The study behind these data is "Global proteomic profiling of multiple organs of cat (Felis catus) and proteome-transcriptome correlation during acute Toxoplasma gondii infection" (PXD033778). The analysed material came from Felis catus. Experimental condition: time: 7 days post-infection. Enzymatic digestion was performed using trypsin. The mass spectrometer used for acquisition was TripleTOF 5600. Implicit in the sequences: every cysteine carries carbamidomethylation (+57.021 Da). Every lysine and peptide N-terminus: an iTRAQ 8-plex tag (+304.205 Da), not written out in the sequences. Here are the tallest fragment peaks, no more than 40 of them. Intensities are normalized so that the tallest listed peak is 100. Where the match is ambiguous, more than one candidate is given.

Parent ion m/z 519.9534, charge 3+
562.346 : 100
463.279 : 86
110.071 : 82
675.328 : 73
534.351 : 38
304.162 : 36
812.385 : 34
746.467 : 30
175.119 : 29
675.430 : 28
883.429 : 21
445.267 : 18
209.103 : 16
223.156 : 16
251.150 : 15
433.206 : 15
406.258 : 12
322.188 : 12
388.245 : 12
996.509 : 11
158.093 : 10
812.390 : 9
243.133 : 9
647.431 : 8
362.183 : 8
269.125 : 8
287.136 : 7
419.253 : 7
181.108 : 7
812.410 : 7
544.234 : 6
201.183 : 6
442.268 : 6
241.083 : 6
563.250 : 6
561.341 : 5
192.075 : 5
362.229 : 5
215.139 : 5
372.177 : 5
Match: TGVLAHLEEER, very strong
Explained intensity: 86%; Bond coverage: 9 of 10; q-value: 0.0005; From protein: Myosin heavy chain 11 (MYH11, A0ABI7XLU1); Residues: 779-789; Taxon: Felis catus; Neutral mass: 1556.838 Da; Stretches of unproven order: L7-E8
Ions assigned:
immonium H	110.07
y1-NH3	158.09
y1	175.12
internal AH-CO	181.11
internal AH	209.10
internal LE-CO	215.14
internal HL-CO	223.16
internal LE	243.13
internal HL	251.15
y2-NH3	287.14
y2	304.16
internal LAH	322.19
internal LEE	372.18
b1	406.26
y3	433.21
b6++	442.27
b2-H2O	445.27
b2	463.28
a3	534.35
y4-H2O	544.23
b3	562.35
y5	675.33
b4	675.43
b5	746.47
y6	812.39
y7	883.43
y8	996.51